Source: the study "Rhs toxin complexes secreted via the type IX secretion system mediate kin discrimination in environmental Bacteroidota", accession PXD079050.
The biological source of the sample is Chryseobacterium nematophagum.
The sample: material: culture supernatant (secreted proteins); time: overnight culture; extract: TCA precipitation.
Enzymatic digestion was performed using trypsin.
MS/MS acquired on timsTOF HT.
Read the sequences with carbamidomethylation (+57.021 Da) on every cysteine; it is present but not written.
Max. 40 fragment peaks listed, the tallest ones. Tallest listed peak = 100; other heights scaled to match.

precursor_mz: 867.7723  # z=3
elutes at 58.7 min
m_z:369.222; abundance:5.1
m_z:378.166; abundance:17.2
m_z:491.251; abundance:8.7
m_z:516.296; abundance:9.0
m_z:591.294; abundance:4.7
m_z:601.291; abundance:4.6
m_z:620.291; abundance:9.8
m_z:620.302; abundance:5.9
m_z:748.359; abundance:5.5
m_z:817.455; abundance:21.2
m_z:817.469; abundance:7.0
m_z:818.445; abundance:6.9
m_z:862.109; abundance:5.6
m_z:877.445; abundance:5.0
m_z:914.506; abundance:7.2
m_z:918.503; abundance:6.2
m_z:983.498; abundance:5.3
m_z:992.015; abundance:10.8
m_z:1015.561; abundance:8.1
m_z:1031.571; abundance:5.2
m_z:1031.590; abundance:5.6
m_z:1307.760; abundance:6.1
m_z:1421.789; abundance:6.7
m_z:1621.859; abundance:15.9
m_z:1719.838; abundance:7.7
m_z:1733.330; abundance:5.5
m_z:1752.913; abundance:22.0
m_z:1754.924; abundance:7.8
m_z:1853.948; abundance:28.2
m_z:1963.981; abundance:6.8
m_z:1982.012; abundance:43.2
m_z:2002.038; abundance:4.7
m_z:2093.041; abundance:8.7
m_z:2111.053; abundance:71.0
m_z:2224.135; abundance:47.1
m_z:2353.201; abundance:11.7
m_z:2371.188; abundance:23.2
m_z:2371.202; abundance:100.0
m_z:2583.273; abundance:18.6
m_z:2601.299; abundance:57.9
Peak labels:
m/z 817.46: y(7)
m/z 918.50: y(8) +T
m/z 1031.59: y(9) +L
m/z 516.30: y(9)(2+)
m/z 1421.79: y(12) +DFK
m/z 1621.86: y(14) +AE
m/z 1752.91: y(15) +M
m/z 1853.95: y(16) +T
m/z 1982.01: y(17) +Q
m/z 2111.05: y(18) +E
m/z 2224.14: y(19) +L
m/z 2371.20: y(20) +F
m/z 378.17: b(3) +TEF
m/z 491.25: b(4) +L
m/z 620.29: b(5) +E
m/z 748.36: b(6) +Q
m/z 1963.98: y(17)-H2O
m/z 2093.04: y(18)-H2O
m/z 2353.20: y(20)-H2O
m/z 2601.30: precursor
Potential peptides:
1. TEFLEQTMAEDFKLTPFNQLAK - 0.99
Modified residues: none
Formula: C118H181N27O37S
Theoretical neutral mass: 2600.2832 Da
Intensity explained: 76%
Cleavages seen: 11 of 21
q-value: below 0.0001
Measured neutral mass: 2600.295 Da